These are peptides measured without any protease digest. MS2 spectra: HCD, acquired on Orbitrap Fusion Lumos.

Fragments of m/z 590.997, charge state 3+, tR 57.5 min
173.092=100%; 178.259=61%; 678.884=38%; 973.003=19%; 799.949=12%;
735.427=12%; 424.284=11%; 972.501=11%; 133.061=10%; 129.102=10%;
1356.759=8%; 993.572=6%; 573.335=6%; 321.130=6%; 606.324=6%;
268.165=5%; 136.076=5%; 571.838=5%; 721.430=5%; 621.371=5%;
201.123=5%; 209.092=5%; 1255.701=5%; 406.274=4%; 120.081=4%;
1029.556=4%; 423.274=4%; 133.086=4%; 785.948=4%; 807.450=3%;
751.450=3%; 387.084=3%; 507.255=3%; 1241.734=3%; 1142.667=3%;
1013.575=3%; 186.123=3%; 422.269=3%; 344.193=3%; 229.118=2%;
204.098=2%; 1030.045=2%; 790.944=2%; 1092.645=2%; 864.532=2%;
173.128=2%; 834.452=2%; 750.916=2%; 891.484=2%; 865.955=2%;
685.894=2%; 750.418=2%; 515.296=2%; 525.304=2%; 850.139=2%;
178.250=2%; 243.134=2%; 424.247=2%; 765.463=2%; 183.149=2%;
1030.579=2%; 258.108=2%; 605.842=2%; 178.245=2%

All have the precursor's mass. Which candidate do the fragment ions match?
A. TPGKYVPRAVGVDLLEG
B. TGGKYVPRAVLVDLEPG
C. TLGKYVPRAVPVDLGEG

Option B. The counts of b and y ions that match are 0 for A, 13 for B and 1 for C.

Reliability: 0.99
Explained peaks:
immonium Y 136.076
y2 173.092
int GK 186.123
int DL-CO 201.123
int DL 229.118
int LE 243.134
b4 344.193
b5 507.255
b10²⁺ 515.296
b11²⁺ 571.838
b6 606.324
b12²⁺ 621.371
b13²⁺ 678.884
b14²⁺ 735.427
b15-H2O²⁺ 790.944
b15²⁺ 799.949
b11 1142.667
b12 1241.734
b13 1356.759